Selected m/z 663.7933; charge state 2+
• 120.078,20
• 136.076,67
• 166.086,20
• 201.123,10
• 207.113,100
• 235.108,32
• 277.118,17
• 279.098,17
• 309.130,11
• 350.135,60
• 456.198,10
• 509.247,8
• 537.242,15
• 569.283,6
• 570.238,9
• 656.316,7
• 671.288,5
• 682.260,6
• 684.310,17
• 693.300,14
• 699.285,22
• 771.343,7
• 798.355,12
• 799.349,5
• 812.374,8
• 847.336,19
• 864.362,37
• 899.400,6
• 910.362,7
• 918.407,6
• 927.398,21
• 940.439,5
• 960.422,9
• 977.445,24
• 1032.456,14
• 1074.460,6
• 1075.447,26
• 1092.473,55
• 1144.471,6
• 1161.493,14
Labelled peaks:
| m/z | ion |
|---|---|
| 166.09 | y(1) +F |
| 693.30 | y(5) |
| 864.36 | y(7) +GN |
| 977.45 | y(8) +I |
| 1092.47 | y(9) +D |
| 235.11 | b(2) +AY |
| 350.14 | b(3) +D |
| 771.34 | b(7) |
| 918.41 | b(8) +F |
| 1032.46 | b(9) +N |
| 1161.49 | b(10) +E |
| 277.12 | y(2)-18 |
| 847.34 | y(7)-17 |
| 960.42 | y(8)-17 |
| 1074.46 | y(9)-18 |
| 1075.45 | y(9)-17 |
| 1144.47 | b(10)-17 |
| 207.11 | a(2) |
| 279.10 | internal-YD |
| 309.13 | internal-GNH |
| 456.20 | internal-GNHF |
| 136.08 | immonium Y |
Likeliest peptide: AYDIGNHFNEF
Confidence: 99%
Calculated monoisotopic mass: 1325.5677 Da
Bonds covered: 8 of 10
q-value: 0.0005
Protein match: Ethanolamine kinase 1 (ETNK1, Q9HBU6)
Protein positions: 339-349
Protein's organism: Homo sapiens
Residues whose order the peaks leave open: A1-Y2, G5-N6

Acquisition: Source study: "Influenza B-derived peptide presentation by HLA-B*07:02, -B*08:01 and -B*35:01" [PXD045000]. Taxon: Homo sapiens. Sample details: strain: C1R.B*35:01; material: B-lymphoblastoid cells; genotype: transfected with HLA-B*35:01; treatment: uninfected; extract: HLA class I peptides immunopurified with W6/32 antibody; fraction: pool 2. Protease digestion: not performed. Acquisition was done on Q Exactive.